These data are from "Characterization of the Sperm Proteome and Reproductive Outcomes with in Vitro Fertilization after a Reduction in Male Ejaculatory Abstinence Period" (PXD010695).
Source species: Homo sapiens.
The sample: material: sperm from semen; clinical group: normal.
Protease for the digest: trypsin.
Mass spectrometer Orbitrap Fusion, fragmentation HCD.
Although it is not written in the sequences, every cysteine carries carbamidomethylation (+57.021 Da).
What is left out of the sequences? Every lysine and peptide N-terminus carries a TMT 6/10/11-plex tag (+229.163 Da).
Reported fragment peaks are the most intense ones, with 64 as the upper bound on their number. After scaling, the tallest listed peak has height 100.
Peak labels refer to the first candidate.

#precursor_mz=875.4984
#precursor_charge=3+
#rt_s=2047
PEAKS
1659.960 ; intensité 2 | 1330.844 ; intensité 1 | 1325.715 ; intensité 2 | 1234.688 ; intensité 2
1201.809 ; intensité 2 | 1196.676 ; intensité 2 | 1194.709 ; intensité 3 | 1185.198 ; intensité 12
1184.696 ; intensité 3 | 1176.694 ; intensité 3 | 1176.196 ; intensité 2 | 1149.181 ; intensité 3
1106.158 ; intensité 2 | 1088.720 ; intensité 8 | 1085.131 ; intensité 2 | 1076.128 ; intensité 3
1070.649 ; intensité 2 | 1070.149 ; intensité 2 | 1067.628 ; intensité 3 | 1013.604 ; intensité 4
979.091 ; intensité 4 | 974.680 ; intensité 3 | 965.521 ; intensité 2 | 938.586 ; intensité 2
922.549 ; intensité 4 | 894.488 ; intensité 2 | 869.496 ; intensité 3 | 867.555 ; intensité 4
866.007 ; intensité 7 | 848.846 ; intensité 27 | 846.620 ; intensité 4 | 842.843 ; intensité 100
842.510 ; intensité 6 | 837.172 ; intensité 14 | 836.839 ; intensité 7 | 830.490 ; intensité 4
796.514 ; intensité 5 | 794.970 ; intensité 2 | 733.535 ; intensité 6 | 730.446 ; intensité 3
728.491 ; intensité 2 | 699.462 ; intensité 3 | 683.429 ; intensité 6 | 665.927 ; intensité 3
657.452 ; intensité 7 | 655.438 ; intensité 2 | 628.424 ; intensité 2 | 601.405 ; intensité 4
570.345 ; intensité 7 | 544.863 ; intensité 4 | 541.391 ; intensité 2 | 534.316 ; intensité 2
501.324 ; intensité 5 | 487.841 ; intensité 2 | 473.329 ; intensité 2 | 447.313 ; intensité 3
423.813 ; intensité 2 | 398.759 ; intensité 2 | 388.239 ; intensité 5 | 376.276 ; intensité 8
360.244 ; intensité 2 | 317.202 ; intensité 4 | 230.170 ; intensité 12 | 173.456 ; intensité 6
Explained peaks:
* 842.843 = parent-H3PO4+++
* 230.170 = whole tag
* 1088.720 = y(5)
* 376.276 = y(1)
* 570.345 = b(4)-H3PO4
* 866.007 = y(11)++
* 733.535 = y(2)
* 683.429 = b(5)-H3PO4
* 388.239 = b(2)
* 501.324 = b(3)
* 796.514 = b(6)-H3PO4
* 830.490 = y(10)++
* 922.549 = y(12)++
* 867.555 = b(7)-H3PO4
* 601.405 = y(6)++
* 846.620 = y(3)
* 1013.604 = y(14)-H3PO4++
* 979.091 = y(13)++
* 544.863 = y(5)++
* 317.202 = b(1)
* 869.496 = parent-H2O+++
* 665.927 = y(7)++
* 1076.128 = b(16)-H3PO4++
* 730.446 = y(8)++
* 1067.628 = b(9)-H3PO4
* 974.680 = y(4)
* 1070.649 = y(15)-H3PO4++ isotope
* 938.586 = b(8)-H3PO4
* 894.488 = b(6)
* 1201.809 = y(6)
* 487.841 = y(4)++
* 1196.676 = b(10)-H3PO4
* 1325.715 = b(11)-H3PO4
* 1659.960 = y(10)
* 473.329 = a(3)
* 794.970 = y(9)++
* 360.244 = a(2)
* 423.813 = y(3)++
* 1070.149 = y(15)-H3PO4++
* 965.521 = b(7)
* 1330.844 = y(7)
Top candidate: SAIS(ph)LLAAEEEINQLKK
Probability correct: 99%
Mods: phosphorylation on S4
Formula: C105[13C]12H202N24[15N]3O37P
Precursor mass error: -2.8 ppm
Cleavages seen: 16 of 16
Protein match: Mitochondria-eating protein (SPATA18, Q8TC71)
Protein positions: 156-172
Organism: Homo sapiens
Observed mass: 2623.473 Da